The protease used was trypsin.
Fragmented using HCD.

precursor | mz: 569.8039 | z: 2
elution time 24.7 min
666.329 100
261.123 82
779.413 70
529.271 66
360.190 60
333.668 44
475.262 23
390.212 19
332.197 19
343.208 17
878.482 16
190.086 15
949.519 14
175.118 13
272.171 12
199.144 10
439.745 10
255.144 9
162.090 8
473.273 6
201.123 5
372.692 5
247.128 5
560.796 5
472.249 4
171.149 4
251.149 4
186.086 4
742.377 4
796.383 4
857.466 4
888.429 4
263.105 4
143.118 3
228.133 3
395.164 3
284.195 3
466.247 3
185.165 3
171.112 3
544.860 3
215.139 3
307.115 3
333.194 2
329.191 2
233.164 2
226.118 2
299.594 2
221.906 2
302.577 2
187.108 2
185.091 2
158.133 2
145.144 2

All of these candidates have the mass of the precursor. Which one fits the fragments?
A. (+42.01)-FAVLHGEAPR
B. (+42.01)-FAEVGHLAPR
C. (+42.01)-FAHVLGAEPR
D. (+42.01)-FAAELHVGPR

A, which is (+42.01)-FAVLHGEAPR.

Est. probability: 99%
Assignments: int. AV-CO 143.118, a(1) 162.090, int. AV 171.112, y(1) 175.118, b(1) 190.086, int. LH 251.149, y(2)-NH3 255.144, b(2) 261.123, y(2) 272.171, int. AVL 284.195, a(3) 332.197, y(6)^2 333.668, y(3) 343.208, b(3) 360.190, y(7)^2 390.212, int. HGEA 395.164, y(8)^2 439.745, y(4) 472.249, b(4) 473.273, y(9)^2 475.262, y(5) 529.271, p-H2O^2 560.796, y(6) 666.329, y(7) 779.413, y(8) 878.482, y(9) 949.519